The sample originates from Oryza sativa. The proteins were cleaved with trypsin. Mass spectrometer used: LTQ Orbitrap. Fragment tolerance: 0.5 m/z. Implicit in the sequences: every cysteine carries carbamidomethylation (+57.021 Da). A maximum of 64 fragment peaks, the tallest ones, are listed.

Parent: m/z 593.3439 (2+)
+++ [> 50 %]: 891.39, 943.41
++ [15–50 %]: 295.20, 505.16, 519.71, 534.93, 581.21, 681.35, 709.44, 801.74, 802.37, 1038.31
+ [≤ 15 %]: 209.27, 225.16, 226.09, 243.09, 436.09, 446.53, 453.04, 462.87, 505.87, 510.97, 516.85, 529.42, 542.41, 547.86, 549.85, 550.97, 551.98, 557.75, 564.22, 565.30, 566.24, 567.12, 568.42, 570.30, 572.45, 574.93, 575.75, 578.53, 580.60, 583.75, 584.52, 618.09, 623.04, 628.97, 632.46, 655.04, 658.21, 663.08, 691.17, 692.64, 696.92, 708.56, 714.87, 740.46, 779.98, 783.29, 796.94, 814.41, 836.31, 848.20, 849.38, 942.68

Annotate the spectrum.
295.20: y2+ +FE
505.16: y4+ +PI
618.09: y5+ +L
943.41: y8+ +PLD
243.09: b2+ +NK
453.04: b4+ +PL
568.42: b5+ +D
681.35: b6+ +L
891.39: b8+ +PI
1038.31: b9+ +F
519.71: b9++
225.16: b2-H2O+
226.09: b2-NH3+
436.09: b4-NH3+
584.52: precursor-H2O++

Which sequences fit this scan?
- NKPLDLPIFE [98%]

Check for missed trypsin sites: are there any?
None were missed.

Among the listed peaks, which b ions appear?
b2, b4, b5, b6, b8 and b9.

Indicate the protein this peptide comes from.
glutaminase (Os02g0130100, A3A2S3), residues 246 to 255.